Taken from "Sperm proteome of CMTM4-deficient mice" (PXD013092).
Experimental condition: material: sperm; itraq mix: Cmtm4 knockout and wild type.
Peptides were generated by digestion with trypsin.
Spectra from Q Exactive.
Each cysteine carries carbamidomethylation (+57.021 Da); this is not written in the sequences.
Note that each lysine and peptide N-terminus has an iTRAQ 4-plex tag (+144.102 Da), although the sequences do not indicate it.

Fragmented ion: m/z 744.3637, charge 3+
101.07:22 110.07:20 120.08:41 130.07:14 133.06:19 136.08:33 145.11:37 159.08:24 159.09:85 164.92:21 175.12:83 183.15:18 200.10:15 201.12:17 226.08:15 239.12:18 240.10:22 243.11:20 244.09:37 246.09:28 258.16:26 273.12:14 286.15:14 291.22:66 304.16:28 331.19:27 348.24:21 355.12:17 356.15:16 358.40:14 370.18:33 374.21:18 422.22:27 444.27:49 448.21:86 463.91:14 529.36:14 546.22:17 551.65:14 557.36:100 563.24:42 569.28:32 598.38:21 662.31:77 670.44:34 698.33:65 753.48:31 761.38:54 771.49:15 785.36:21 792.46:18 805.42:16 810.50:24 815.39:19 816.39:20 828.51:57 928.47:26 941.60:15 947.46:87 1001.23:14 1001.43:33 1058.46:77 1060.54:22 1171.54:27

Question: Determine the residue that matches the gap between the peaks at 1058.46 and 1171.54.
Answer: It works out to 113.08, which fits leucine or isoleucine (L/I) (residue mass 113.08).

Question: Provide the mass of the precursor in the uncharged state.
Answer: The calculation (m/z − 1.00728) × 3 returns 2230.069 Da.

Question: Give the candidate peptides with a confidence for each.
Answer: NYFESTDGLIWVVDSADR (confidence 0.99)

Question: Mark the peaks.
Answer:
* 120.08 = imm F
* 136.08 = imm Y
* 145.11 = tag ion
* 159.08 = int. SA
* 159.09 = imm W
* 175.12 = y1
* 258.16 = int. WV-CO
* 273.12 = y2-NH3
* 286.15 = int. WV
* 422.22 = b2
* 448.21 = y4
* 546.22 = y5-NH3
* 563.24 = y5
* 569.28 = b3
* 662.31 = y6
* 698.33 = b4
* 761.38 = y7
* 785.36 = b5
* 947.46 = y8
* 1001.43 = b7
* 1058.46 = b8
* 1060.54 = y9
* 1171.54 = b9

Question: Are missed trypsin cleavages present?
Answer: None.

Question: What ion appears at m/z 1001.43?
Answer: m/z 1001.43 is identified as b7, representing the first 7 residues (NYFESTD), charge 1+.

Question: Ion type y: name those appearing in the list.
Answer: y1, y4, y5, y6, y7, y8 and y9.